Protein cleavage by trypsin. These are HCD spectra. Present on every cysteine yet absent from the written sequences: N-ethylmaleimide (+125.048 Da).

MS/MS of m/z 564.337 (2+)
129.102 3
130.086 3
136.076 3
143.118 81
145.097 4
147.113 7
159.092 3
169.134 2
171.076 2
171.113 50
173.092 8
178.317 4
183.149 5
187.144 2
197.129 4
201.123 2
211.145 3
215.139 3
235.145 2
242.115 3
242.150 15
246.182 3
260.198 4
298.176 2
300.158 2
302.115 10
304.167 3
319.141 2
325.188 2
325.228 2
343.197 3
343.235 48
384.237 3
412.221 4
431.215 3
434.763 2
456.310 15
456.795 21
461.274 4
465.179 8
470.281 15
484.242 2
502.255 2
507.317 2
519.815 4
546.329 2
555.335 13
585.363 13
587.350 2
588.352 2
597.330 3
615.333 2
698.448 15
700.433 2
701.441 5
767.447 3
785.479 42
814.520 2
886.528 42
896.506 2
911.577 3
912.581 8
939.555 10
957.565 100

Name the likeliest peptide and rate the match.
AVATSLEIPVK (99%)

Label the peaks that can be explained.
129.10,y1-18
130.09,y1-17
143.12,a2
145.10,internal AT-28
147.11,y1
169.13,internal PV-28
171.11,b2
173.09,internal AT
183.15,internal IP-28
197.13,internal PV
201.12,internal SL
211.15,internal IP
242.15,b3
246.18,y2
325.19,b4-18
343.20,b4
343.24,y3
384.24,y7-18^2
412.22,b5-18
431.22,internal TSLE
434.76,y8-18^2
470.28,y9-18^2
519.82,y10-18^2
555.34,parent-18^2
585.36,y5
698.45,y6
785.48,y7
886.53,y8
939.56,y9-18
957.57,y9

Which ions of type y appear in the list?
y1, y2, y3, y5, y6, y7, y8 and y9.